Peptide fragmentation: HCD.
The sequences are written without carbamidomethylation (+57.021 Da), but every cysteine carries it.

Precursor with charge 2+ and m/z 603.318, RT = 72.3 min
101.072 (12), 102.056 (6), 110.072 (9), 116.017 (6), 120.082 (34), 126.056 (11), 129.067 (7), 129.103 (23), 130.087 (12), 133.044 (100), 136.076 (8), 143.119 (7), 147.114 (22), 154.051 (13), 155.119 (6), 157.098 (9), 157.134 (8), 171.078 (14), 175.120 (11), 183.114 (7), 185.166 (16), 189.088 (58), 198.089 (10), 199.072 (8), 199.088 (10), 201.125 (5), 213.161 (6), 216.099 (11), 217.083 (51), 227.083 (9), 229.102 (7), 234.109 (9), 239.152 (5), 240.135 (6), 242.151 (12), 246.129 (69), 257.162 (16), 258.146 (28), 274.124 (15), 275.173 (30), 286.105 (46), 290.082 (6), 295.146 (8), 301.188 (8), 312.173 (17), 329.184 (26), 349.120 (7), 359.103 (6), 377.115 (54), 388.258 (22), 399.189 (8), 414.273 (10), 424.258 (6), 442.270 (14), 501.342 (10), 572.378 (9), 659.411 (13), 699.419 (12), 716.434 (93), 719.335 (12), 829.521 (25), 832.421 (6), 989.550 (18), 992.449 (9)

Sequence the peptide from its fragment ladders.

With a charge of 2+, the precursor at m/z 603.318 amounts to 1204.621 Da as a neutral molecule.

y ladder from the C-terminus, baseline water + proton = 19.018:
y1 147.114: +128.096 = K
y2 275.173: +128.059 = Q
y3 388.258: +113.085 = L/I
y4 501.342: +113.084 = L/I
y5 572.378: +71.036 = A
y6 659.411: +87.033 = S
y7 716.434: +57.023 = G
y8 829.521: +113.087 = L/I
y9 989.550: +160.029 = C(+57.02)
Delta (MH+ - last y): 216.08 = a gap (could be D + T, or E + S, in either order)

b series, read from the N-terminus, beginning at a proton (1.007):
b2 217.083: +216.076 = a gap (could be D + T, or E + S, in either order)
b3 377.115: +160.032 = C(+57.02)

Reading, N- to C-terminus: [216.076 Da]CLGSALLQK (unresolved stretches are given as masses). Any L could be I.

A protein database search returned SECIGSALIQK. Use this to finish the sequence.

SE accounts for the 216.076 gap (calc. 216.075).
The peptide's calculated mass is 1204.612 Da.

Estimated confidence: 99%
Peak labels:
imm(C(cam)): 133.044
y7+: 716.434
CI-CO internal: 246.129
a2+: 189.088
b3+: 377.115
b2+: 217.083
y2+: 275.173
y2-NH3+: 258.146
IGSA internal: 329.184
y8+: 829.521
y1-H2O+: 129.103
y1+: 147.114
y3+: 388.258
y9+: 989.550
y2-H2O+: 257.162
CI internal: 274.124
y6+: 659.411
imm(Q): 101.072
IQ internal: 242.151
y1-NH3+: 130.087
GSA internal: 216.099
y4+: 501.342
GSA-H2O internal: 198.089
y5+: 572.378
b2-H2O+: 199.072
a3+: 349.120
imm(E): 102.056
EC internal: 290.082
b3-H2O+: 359.103